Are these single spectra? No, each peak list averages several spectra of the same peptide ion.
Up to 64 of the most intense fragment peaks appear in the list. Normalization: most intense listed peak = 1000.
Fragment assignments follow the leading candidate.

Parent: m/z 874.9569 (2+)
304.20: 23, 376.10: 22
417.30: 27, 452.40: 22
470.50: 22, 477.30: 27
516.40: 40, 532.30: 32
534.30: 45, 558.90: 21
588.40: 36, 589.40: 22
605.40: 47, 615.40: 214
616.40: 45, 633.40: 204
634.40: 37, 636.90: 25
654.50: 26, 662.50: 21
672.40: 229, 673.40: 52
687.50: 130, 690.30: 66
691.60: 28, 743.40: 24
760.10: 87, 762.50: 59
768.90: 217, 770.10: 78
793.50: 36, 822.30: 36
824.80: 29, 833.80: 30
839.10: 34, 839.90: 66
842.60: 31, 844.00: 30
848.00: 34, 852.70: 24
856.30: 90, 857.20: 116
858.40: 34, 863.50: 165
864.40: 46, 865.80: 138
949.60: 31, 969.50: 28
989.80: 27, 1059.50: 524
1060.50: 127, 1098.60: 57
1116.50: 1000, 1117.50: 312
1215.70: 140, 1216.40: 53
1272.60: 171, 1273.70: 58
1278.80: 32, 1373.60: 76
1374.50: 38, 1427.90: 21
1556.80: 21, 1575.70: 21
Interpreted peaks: 304.20 [y2], 376.10 [b3], 417.30 [y3], 477.30 [b4], 516.40 [b5-H2O], 532.30 [y4], 534.30 [b5], 605.40 [a6], 615.40 [b6-H2O], 616.40 [b6-H2O M+1], 633.40 [b6 or y5], 636.90 [y12^2], 662.50 [a7], 672.40 [b7-H2O], 673.40 [b7-H2O M+1], 687.50 [y13^2], 690.30 [b7], 760.10 [y14-H2O^2], 762.50 [y6], 768.90 [y14^2], 863.50 [y7], 864.40 [y7 M+1], 865.80 [precursor-H2O^2], 969.50 [b10-H2O], 1059.50 [y9], 1060.50 [y9 M+1], 1116.50 [y10], 1117.50 [y10 M+1], 1215.70 [y11], 1272.60 [y12], 1273.70 [y12 M+1], 1373.60 [y13], 1374.50 [y13 M+1], 1556.80 [b15-H2O]
Sequences that fit:
1. VLYTGVGPVTETDIER (99%)
Modified residues: none
Chemical formula: C77H125N19O27
Backbone bonds with an ion: 11 of 15
Species: Schizosaccharomyces pombe

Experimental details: This sample is of Schizosaccharomyces pombe origin. Precursors were fragmented using CID. The fragment scans are low resolution (about ±0.5 m/z).